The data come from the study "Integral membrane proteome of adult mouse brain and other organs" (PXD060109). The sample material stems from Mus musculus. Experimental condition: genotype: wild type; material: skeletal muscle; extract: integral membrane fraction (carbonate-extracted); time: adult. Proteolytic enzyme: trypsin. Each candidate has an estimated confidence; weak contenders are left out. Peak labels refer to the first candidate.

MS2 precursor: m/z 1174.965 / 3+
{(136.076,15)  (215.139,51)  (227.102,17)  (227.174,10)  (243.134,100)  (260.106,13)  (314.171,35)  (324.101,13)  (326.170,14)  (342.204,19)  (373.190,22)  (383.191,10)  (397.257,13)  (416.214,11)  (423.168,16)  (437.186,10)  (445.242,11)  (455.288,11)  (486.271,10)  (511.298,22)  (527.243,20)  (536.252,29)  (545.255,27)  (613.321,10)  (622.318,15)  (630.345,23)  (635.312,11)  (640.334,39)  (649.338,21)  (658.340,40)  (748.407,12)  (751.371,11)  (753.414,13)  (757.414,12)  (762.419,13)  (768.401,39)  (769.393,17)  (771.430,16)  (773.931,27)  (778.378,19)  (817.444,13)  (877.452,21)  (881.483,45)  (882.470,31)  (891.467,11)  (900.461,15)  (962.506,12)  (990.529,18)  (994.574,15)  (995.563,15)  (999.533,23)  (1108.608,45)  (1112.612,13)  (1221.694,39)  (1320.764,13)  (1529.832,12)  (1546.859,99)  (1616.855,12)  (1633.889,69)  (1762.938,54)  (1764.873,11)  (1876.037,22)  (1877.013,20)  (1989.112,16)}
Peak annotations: {"397.257": "y3+", "511.298": "y4+", "640.334": "y5+", "768.401": "y6+", "881.483": "y7+", "994.574": "y8+", "1108.608": "y9+", "1221.694": "y10+", "1320.764": "y11+", "1546.859": "y13+", "773.931": "y13++", "1633.889": "y14+", "817.444": "y14++", "1762.938": "y15+", "1989.112": "y17+", "243.134": "b2+", "314.171": "b3+", "545.255": "b6+", "658.340": "b7+", "771.430": "b8+", "900.461": "b9+", "999.533": "b10+", "1112.612": "b11+", "751.371": "y6-NH3+", "1529.832": "y13-NH3+", "1616.855": "y14-NH3+", "383.191": "b4-H2O+", "527.243": "b6-H2O+", "753.414": "b8-H2O+", "215.139": "a2+", "630.345": "a7+", "227.102": "int. PE", "227.174": "int. IL", "260.106": "int. C(cam)V", "324.101": "int. YC(cam)", "326.170": "int. PEV", "342.204": "int. LEV", "373.190": "int. C(cam)VL", "423.168": "int. YC(cam)V", "437.186": "int. LYC(cam)", "455.288": "int. ILEV", "486.271": "int. C(cam)VLI", "536.252": "int. VLYC(cam)", "136.076": "immonium Y"}
Assignment: LEASSGILEVLYC(cam)VLIESPEVLNIIQENHIK 0.99
Molecular formula: C158H260N38O50S | Matched intensity: 79% | Backbone bonds with an ion: 21 of 30 | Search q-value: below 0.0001 | Observed mass: 3521.873 Da | Order not shown by the fragments: L1-E2, S4-G6, Y12-V14, P19-E20, H29-K31